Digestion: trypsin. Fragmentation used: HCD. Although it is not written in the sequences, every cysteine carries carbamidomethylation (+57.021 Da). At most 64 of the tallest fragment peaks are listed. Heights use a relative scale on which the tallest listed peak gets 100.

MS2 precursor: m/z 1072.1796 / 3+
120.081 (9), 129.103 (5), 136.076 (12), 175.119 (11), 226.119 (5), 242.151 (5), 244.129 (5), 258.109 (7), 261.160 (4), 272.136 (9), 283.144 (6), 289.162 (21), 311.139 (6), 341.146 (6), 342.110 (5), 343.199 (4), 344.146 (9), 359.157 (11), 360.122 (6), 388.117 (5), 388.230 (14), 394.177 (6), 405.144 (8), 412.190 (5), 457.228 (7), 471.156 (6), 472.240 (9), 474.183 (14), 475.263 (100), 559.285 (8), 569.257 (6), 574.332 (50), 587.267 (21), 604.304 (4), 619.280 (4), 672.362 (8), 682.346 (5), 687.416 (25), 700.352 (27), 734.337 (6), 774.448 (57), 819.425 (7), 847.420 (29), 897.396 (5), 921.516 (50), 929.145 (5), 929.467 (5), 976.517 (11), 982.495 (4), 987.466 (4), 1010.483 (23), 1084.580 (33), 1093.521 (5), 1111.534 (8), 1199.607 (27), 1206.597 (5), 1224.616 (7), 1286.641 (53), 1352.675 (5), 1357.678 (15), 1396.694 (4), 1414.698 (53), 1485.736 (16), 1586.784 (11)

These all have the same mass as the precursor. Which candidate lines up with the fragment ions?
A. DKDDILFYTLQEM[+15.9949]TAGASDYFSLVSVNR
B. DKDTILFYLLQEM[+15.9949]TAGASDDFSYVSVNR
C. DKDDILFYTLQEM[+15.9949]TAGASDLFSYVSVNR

Candidate A, DKDDILFYTLQEM[+15.9949]TAGASDYFSLVSVNR.

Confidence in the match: very high
Peaks accounted for: 175.119 (y1 +R); 289.162 (y2 +N); 388.230 (y3 +V); 475.263 (y4 +S); 574.332 (y5 +V); 687.416 (y6 +L); 774.448 (y7 +S); 921.516 (y8 +F); 1084.580 (y9 +Y); 1199.607 (y10 +D); 1286.641 (y11 +S); 1357.678 (y12 +A); 1414.698 (y13 +G); 1485.736 (y14 +A); 1586.784 (y15 +T); 244.129 (b2 +DK); 359.157 (b3 +D); 474.183 (b4 +D); 587.267 (b5 +I); 700.352 (b6 +L); 847.420 (b7 +F); 1010.483 (b8 +Y); 1111.534 (b9 +T); 1224.616 (b10 +L); 1352.675 (b11 +Q); 272.136 (y2-NH3); 1396.694 (y13-H2O); 226.119 (b2-H2O); 341.146 (b3-H2O); 569.257 (b5-H2O); 682.346 (b6-H2O); 1093.521 (b9-H2O); 1206.597 (b10-H2O); 604.304 (b10-NH3 2+); 819.425 (a7); 982.495 (a8); 242.151 (int(LQ)); 258.109 (int(QE)); 261.160 (int(LF)); 283.144 (int(FY-CO)); 311.139 (int(FY)); 343.199 (int(TLQ)); 344.146 (int(DDI)); 394.177 (int(FYT-H2O)); 405.144 (int(QEM[+15.9949])); 412.190 (int(FYT)); 457.228 (int(DDIL)); 472.240 (int(KDDI)); 120.081 (imm(F)); 136.076 (imm(Y))